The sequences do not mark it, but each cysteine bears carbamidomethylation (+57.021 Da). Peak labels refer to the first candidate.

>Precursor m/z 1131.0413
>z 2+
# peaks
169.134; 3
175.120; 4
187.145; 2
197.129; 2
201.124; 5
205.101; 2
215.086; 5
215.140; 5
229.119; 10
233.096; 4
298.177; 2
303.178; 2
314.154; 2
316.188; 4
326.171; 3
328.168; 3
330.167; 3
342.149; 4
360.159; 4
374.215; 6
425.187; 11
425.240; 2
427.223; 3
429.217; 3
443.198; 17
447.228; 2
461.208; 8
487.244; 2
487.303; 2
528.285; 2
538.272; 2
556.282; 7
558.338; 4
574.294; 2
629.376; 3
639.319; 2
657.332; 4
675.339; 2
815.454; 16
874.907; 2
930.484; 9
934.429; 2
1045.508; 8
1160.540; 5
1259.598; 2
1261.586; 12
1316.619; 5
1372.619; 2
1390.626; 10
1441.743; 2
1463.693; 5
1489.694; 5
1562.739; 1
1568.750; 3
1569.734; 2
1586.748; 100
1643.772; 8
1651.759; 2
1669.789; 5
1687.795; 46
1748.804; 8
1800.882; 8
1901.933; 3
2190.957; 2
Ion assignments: 175.120 y(1) | 303.178 y(2) | 374.215 y(3) | 487.303 y(4) | 558.338 y(5) | 629.376 y(6) | 815.454 y(7) | 930.484 y(8) | 1045.508 y(9) | 1160.540 y(10) | 1261.586 y(11) | 1390.626 y(12) | 1489.694 y(13) | 1586.748 y(14) | 1687.795 y(15) | 1800.882 y(16) | 1901.933 y(17) | 229.119 b(2) | 360.159 b(3) | 461.208 b(4) | 574.294 b(5) | 675.339 b(6) | 1372.619 y(12)-H2O | 1568.750 y(14)-H2O | 1569.734 y(14)-NH3 | 1669.789 y(15)-H2O | 342.149 b(3)-H2O | 443.198 b(4)-H2O | 556.282 b(5)-H2O | 657.332 b(6)-H2O | 201.124 a(2) | 169.134 internal-PV-CO | 187.145 internal-TI-CO | 197.129 internal-PV | 205.101 internal-MT-CO | 215.086 internal-MT-H2O | 215.140 internal-TI | 233.096 internal-MT | 298.177 internal-TPV | 316.188 internal-TIT | 326.171 internal-PVE | 330.167 internal-VET | 427.223 internal-TPVE | 447.228 internal-MTIT
First choice: EVMTITPVETDDDWAALAQR (99%)
Mass error: -0.1 ppm | Explained intensity: 85% | Order not shown by the fragments: E1-V2

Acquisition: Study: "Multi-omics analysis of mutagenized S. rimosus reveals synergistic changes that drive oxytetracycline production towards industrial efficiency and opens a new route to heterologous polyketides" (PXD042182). organism=Streptomyces rimosus subsp. rimosus. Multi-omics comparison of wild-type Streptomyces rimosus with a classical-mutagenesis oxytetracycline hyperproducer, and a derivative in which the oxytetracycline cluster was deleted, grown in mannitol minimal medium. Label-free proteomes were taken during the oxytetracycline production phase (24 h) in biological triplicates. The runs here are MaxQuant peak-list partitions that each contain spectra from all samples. Sample conditions: material: cells. enzyme=trypsin. MS instrument: Q Exactive HF. The software merged each recognised isotope cluster into one peak at charge 1.